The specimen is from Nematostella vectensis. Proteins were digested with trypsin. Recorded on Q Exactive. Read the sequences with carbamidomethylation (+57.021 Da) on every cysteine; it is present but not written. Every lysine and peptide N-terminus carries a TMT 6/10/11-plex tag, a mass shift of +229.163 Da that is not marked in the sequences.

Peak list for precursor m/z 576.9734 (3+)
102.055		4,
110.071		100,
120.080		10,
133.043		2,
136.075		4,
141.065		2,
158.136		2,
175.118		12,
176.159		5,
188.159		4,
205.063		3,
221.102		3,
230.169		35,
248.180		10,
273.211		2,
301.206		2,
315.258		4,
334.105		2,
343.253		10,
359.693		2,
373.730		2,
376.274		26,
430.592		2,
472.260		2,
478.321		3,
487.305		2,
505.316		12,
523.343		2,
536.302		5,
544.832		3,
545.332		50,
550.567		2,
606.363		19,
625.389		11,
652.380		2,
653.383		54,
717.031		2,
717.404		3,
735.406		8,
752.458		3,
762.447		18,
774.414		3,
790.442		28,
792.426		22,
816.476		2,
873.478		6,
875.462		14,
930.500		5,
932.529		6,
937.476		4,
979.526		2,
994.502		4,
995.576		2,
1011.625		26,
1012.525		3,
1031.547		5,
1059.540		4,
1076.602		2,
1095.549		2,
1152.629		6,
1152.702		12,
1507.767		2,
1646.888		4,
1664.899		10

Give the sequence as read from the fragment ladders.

The precursor appears at m/z 576.9734 with charge 3+; its neutral mass is 1727.898 Da.

y ions read from the C-terminal end; the starting point is water plus a proton (19.018):
y1 376.274: +357.256 = K(+229.16)
y2 505.316: +129.042 = E
y3 606.363: +101.047 = T
y4 735.406: +129.043 = E
y5 792.426: +57.020 = G
Going from the last y ion to the whole peptide (MH+): 936.48 = a gap, not read here

Start at 1.007 (a proton) and follow the b series from the N-terminus:
b1 343.253: +342.246 = L/I with the terminal +229.16
b3 653.383: +310.130 = a gap, perhaps F + Y
b4 790.442: +137.059 = H
b5 937.476: +147.034 = M(+15.99)
b6 994.502: +57.026 = G

Result: L[310.130]HM(ox)GETEK, incomplete where a mass is shown. L is written for L/I.

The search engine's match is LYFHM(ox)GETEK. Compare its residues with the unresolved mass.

310.130 Da is YF, whose residues add up to 310.132.
Calculated mass 1727.896 Da; observed 1727.898 Da.

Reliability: high, 99%
Explained peaks: 102.06 (imm E); 110.07 (imm H); 120.08 (imm F); 136.08 (imm Y); 205.06 (internal M(ox)G); 230.17 (cleaved tag); 315.26 (a1); 334.11 (internal M(ox)GE); 343.25 (b1); 359.69 (y4-17^2+); 376.27 (y1); 478.32 (a2); 487.31 (y2-18); 505.32 (y2); 606.36 (y3); 625.39 (a3); 653.38 (b3); 735.41 (y4); 762.45 (a4); 774.41 (y5-18); 790.44 (b4); 792.43 (y5); 873.48 (b5-64); 875.46 (y6-64); 930.50 (b6-64); 937.48 (b5); 994.50 (b6); 1012.53 (y7-64); 1059.54 (b7-64)